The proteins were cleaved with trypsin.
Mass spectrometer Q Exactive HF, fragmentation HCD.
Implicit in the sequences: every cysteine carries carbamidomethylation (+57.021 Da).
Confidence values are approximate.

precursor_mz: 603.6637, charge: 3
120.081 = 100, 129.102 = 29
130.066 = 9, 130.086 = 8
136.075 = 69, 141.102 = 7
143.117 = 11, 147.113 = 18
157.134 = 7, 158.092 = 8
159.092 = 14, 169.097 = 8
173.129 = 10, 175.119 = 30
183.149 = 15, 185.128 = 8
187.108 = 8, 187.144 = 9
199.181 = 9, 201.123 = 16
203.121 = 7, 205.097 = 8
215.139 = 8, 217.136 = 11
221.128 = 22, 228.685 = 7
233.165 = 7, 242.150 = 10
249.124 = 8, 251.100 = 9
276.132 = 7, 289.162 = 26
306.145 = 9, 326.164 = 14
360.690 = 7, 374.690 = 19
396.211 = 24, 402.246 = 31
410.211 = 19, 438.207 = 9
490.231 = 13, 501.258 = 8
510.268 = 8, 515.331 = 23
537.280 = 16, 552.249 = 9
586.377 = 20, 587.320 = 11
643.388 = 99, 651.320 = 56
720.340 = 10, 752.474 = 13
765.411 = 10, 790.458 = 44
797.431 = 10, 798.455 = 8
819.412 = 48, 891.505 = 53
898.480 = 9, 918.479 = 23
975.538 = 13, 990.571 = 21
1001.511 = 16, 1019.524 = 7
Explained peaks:
175.119,y1 +R
289.162,y3 +GG
402.246,y4 +I
515.331,y5 +L
643.388,y7 +GA
790.458,y8 +F
891.505,y9 +T
990.571,y10 +V
187.108,b2 +VS
438.207,b5 +GGH
537.280,b6 +V
651.320,b7 +N
326.164,b7++
374.690,b8++ +P
819.412,b9 +A
410.211,b9++
918.479,b10 +V
1019.524,b11 +T
510.268,b11++
158.092,y1-NH3
169.097,b2-H2O
1001.511,b11-H2O
501.258,b11-H2O++
157.134,int AL-CO
173.129,int VT-CO
185.128,int AL
201.123,int VT
205.097,int FG
221.128,int TF-CO
242.150,int GAL
249.124,int TF
276.132,int FGA
306.145,int TFG
120.081,imm(F)
Top hit: VSGGHVNPAVTFGALIGGR - 0.85; else VSGGHVNPAVTFGALLGGR - 0.10
The sequence fits with Ile and with Leu.
Modifications: none
Chemical formula: C80H129N25O23
Theoretical neutral mass: 1807.9693 Da
Matched intensity: 66%
Bonds covered: 13 of 18
Precursor neutral mass: 1807.969 Da
Residues whose order the peaks leave open: V1-S2, G3-H5, G13-A14